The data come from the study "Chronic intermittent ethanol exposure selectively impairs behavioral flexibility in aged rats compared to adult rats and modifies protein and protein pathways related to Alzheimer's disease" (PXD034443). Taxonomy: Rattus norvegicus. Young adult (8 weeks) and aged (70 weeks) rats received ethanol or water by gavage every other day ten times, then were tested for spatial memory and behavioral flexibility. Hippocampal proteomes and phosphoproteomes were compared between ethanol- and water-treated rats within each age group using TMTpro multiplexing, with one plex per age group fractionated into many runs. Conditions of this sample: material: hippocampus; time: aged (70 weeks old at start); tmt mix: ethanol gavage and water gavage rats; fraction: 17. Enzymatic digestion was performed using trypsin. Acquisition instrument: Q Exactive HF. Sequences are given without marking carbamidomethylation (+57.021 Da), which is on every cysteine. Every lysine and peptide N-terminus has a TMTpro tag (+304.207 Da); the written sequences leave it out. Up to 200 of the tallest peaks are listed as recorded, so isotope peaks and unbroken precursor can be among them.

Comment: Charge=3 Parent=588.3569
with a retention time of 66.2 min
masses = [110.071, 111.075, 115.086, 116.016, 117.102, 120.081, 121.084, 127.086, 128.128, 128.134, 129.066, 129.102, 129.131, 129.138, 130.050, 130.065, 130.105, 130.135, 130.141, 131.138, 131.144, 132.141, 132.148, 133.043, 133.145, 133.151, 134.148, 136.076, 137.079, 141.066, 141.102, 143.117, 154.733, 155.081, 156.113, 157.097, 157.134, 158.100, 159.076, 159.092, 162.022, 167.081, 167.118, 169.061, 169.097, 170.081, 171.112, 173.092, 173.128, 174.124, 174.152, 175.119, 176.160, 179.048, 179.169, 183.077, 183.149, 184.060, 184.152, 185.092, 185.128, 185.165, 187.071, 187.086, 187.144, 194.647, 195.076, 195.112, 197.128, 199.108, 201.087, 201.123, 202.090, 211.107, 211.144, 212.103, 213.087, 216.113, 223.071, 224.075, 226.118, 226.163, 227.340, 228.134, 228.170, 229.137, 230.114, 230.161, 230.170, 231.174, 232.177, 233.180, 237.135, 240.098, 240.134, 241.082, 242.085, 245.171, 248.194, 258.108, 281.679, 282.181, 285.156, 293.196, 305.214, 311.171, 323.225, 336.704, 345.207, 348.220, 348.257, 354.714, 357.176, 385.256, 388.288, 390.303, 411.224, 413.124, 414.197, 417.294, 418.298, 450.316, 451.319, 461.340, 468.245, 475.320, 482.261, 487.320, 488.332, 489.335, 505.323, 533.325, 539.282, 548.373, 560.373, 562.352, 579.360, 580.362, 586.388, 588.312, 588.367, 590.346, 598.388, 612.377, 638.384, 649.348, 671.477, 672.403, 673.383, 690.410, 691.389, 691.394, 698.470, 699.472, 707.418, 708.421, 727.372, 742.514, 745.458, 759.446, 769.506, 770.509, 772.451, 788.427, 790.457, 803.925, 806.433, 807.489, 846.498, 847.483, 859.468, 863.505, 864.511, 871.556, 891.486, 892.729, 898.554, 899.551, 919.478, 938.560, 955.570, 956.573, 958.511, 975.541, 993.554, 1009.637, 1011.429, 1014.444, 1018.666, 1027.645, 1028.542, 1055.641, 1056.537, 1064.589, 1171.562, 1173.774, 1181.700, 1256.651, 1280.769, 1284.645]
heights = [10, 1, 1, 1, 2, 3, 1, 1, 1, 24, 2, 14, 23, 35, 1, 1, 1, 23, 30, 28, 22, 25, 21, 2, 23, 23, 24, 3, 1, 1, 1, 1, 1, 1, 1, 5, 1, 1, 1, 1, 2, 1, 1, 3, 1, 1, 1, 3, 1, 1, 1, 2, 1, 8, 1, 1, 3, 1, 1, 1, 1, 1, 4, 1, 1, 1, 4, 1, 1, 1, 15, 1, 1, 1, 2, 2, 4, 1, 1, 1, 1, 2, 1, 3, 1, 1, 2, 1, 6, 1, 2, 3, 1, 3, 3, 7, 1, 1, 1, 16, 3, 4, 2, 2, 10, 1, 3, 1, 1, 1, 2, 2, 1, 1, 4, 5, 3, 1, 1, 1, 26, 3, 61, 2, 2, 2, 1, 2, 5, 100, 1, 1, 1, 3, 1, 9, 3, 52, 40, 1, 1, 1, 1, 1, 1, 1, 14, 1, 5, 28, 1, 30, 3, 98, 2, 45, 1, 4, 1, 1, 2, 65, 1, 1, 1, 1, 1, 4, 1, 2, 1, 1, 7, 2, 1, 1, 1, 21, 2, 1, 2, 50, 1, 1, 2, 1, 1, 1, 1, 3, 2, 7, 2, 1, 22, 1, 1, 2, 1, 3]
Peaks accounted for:
  451.319 y1
  226.163 y1^2
  580.362 y2
  708.421 y3
  354.714 y3^2
  807.489 y4
  864.511 y5
  993.554 y6
  1064.589 y7
  673.383 y10^2
  418.298 b1
  489.335 b2
  586.388 b3
  699.472 b4
  770.509 b5
  899.551 b6
  956.573 b7
  1055.641 b8
  562.352 y2-H2O
  281.679 y2-H2O^2
  690.410 y3-H2O
  691.394 y3-NH3
  790.457 y4-NH3
  846.498 y5-H2O
  847.483 y5-NH3
  975.541 y6-H2O
  938.560 b7-H2O
  390.303 a1
  461.340 a2
  671.477 a4
  742.514 a5
  871.556 a6
  1027.645 a8
  129.102 int. GV-CO
  141.102 int. AP-CO
  157.097 int. GV
  157.134 int. LA-CO
  159.076 int. EG-CO
  169.061 int. EG-H2O
  169.097 int. AP
  173.092 int. AE-CO
  183.077 int. AE-H2O
  183.149 int. PL-CO
  185.128 int. LA
  187.071 int. EG
  201.087 int. AE
  211.144 int. PL
  228.134 int. VQ
  230.114 int. QE-CO
  240.098 int. QE-H2O
  258.108 int. QE
  282.181 int. APL
  285.156 int. GVQ
  357.176 int. VQE
  411.224 int. PLAE
  414.197 int. EGVQ
  468.245 int. PLAEG
  305.214 whole tag
  128.128 tag reporter
  128.134 tag reporter
  129.131 tag reporter
  129.138 tag reporter
  130.135 tag reporter
  130.141 tag reporter
  131.138 tag reporter
  131.144 tag reporter
  132.141 tag reporter
  132.148 tag reporter
  133.145 tag reporter
  133.151 tag reporter
  134.148 tag reporter
  158.100 int. GV isotope
  184.152 int. PL-CO isotope
  202.090 int. AE isotope
  229.137 int. VQ isotope
Peptide call: LAPLAEGVQEK [0.99]
PTMs: only the fixed ones | Calculated mass: 1762.0486 Da | Error: +0.2 ppm | Share of listed intensity explained: 85% | Cleavages seen: 10 of 10 | Taxon: Rattus norvegicus | Order taken from the database: none